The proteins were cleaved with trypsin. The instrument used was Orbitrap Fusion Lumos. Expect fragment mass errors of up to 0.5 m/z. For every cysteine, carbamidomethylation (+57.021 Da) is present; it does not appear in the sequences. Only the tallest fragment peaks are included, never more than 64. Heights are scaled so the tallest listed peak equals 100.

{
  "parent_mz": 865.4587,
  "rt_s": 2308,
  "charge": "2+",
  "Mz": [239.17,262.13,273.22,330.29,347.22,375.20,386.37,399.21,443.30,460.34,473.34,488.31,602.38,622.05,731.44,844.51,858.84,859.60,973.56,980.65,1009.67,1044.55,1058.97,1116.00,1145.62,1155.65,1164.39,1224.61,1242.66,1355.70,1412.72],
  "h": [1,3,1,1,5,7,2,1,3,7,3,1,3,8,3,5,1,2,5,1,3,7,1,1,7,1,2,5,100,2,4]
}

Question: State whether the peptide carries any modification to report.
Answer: No, none to report.

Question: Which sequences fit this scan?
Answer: IGFGLPTAELEEGLQR (99%)

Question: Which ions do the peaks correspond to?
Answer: 473.34 = y(4), 602.38 = y(5), 731.44 = y(6), 844.51 = y(7), 973.56 = y(8), 1044.55 = y(9), 1145.62 = y(10), 1242.66 = y(11), 622.05 = y(11)^2, 1355.70 = y(12), 1412.72 = y(13), 375.20 = b(4), 488.31 = b(5), 1224.61 = y(11)-H2O, 347.22 = a(4), 460.34 = a(5)

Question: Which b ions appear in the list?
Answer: b4 and b5.